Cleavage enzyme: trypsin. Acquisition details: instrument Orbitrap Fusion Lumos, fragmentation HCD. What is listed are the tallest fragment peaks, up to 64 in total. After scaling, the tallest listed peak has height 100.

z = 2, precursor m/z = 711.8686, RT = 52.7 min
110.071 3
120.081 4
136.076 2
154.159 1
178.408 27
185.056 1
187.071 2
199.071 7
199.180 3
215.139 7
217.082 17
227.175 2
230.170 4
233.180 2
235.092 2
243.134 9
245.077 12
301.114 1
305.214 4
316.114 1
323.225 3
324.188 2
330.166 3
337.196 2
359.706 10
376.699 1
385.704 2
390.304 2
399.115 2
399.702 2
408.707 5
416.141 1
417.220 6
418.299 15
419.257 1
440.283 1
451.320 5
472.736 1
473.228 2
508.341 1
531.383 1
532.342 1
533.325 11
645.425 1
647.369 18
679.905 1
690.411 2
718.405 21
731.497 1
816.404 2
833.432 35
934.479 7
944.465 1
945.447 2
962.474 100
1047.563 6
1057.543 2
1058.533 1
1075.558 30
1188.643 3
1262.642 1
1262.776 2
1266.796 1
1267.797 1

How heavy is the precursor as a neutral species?
It comes to 1421.723 Da, via (m/z − 1.00728) × 2.

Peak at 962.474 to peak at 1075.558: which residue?
For a gap of 113.084, the match is leucine or isoleucine (L/I), with residue mass 113.084.

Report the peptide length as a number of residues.
10 amino acid residues.

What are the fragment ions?
187.07 = int(AD) | 199.18 = int(LL-CO) | 215.14 = int(EL-CO) | 217.08 = y2-H2O | 227.18 = int(LL) | 235.09 = y2 | 243.13 = int(EL) | 245.08 = int(DE) | 301.11 = int(DNA) | 305.21 = intact tag | 316.11 = int(ADE) | 330.17 = y3-H2O | 390.30 = a1 | 416.14 = int(DNAD) | 418.30 = b1 | 533.33 = b2 | 647.37 = b3 | 690.41 = a4 | 718.41 = b4 | 816.40 = b5-NH3 | 833.43 = b5 | 934.48 = a6 | 944.47 = b6-H2O | 945.45 = b6-NH3 | 962.47 = b6 | 1047.56 = a7 | 1057.54 = b7-H2O | 1058.53 = b7-NH3 | 1075.56 = b7 | 1188.64 = b8

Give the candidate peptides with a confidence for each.
(tmtpro)-IDNADELLES - secure

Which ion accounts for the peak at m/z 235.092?
m/z 235.092 is due to y2, that is, the last 2 residues (ES), charge 1+.

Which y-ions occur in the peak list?
y2.

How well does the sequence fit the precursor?
Error in ppm: +1.1 (calculated m/z 711.8678).